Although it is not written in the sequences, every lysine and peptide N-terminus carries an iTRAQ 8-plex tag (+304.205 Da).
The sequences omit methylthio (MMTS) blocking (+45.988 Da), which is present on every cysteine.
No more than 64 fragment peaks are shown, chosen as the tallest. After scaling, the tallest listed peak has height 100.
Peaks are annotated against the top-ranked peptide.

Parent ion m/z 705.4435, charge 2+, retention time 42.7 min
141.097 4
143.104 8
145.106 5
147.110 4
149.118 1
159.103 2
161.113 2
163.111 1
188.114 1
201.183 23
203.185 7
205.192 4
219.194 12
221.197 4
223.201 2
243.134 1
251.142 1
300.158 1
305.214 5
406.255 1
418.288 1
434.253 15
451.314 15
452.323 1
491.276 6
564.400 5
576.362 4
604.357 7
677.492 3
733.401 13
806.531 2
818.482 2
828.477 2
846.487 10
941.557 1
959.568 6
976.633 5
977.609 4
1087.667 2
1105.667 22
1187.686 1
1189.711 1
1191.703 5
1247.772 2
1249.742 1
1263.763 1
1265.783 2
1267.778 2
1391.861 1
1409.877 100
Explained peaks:
mz,ion
451.314,y1
564.400,y2
677.492,y3
806.531,y4
976.633,y6
434.253,b1
491.276,b2
604.357,b3
733.401,b4
846.487,b5
959.568,b6
828.477,b5-H2O
941.557,b6-H2O
406.255,a1
576.362,a3
1409.877,p
305.214,tag ion
Matches:
1) EGLELLK - confident
Elemental formula: C50[13C]14H112N14[15N]2O18
Explained intensity: 60%
Bonds covered: 6 of 6
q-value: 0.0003
Observed mass: 1408.872 Da
Residues the ladder does not order: none

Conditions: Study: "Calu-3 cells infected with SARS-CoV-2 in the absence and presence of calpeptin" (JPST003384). The material is from Homo sapiens. Peptides were generated by digestion with trypsin. Source instrument: TripleTOF 5600.